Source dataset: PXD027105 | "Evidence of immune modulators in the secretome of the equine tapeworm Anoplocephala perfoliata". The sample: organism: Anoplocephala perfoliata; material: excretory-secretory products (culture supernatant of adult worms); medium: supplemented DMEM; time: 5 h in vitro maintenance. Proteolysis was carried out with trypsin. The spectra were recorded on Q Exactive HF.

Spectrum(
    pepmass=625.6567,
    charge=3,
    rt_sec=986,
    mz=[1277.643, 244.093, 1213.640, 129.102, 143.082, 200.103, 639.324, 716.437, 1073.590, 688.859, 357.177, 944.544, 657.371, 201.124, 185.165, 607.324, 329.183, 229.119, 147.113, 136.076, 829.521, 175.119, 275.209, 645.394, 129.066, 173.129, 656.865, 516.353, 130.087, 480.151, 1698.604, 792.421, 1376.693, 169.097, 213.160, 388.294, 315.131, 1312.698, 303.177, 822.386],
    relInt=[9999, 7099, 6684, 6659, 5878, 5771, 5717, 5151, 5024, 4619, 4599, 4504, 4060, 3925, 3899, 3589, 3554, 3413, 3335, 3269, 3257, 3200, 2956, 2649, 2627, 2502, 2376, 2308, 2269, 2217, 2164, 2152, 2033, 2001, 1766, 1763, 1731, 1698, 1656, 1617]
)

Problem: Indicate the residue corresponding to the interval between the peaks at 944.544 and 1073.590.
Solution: It works out to 129.046, which fits glutamate (E) (residue mass 129.043).

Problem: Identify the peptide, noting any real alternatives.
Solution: AAGADLVGM[+15.9949]EDLAEQIKK
Posterior probability: 99%
Other contenders: none found

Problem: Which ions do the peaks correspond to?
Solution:
129.066,AG internal
129.102,y1-H2O
130.087,y1-NH3
143.082,b2
147.113,y1
185.165,LV-CO internal
200.103,b3
201.124,DL-CO internal
213.160,LV internal
229.119,DL internal
244.093,GAD internal
275.209,y2
315.131,AGAD internal
357.177,GADL internal
388.294,y3
516.353,y4
607.324,y11-CH4SO++
639.324,y11++
645.394,y5
656.865,y12-CH4SO++
688.859,y12++
716.437,y6
829.521,y7
944.544,y8
1073.590,y9
1213.640,y11-CH4SO
1277.643,y11

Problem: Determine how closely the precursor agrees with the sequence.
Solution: The computed m/z is 625.6558; the error is therefore +1.5 ppm.